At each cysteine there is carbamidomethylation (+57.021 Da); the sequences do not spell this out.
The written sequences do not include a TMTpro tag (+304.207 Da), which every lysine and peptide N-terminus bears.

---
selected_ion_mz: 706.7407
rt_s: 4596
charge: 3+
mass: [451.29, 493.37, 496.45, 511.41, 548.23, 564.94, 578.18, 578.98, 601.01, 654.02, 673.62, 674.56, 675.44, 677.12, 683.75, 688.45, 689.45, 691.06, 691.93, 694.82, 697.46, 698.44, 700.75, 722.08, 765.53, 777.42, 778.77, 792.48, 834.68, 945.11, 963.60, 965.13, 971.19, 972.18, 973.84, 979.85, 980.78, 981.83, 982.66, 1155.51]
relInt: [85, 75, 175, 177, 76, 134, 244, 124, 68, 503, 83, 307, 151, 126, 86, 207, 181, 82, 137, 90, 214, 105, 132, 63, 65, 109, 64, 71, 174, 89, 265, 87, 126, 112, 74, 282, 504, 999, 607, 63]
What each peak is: 451.29: y1 +K | 765.53: y4 +TVN | 963.60: y6 +PT | 1155.51: b5 | 578.18: b5++ | 777.42: b9++ | 834.68: b10++ +N | 548.23: y2-NH3 | 700.75: precursor-H2O+++
Likeliest peptide: GCSNKPTTVNK
Reliability: 0.98
Mods: only the fixed ones | Matched intensity: 17% | Cleavages seen: 4 of 10 | Protein match: Protein NEDD1 (NEDD1, Q8NHV4) | Location: 313-323 | Species: Homo sapiens | Residues the ladder does not order: G1-K5, P6-T7, T8-V9

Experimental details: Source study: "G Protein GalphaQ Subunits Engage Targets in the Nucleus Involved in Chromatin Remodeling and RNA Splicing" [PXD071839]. The specimen is from Homo sapiens. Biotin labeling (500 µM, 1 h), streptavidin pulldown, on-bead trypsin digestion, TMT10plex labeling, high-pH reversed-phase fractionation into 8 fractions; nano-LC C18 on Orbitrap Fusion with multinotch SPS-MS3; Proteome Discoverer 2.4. Digestion protease: trypsin. The spectra come from Orbitrap Fusion, and fragmentation was by CID. Fragment tolerance: 0.5 m/z.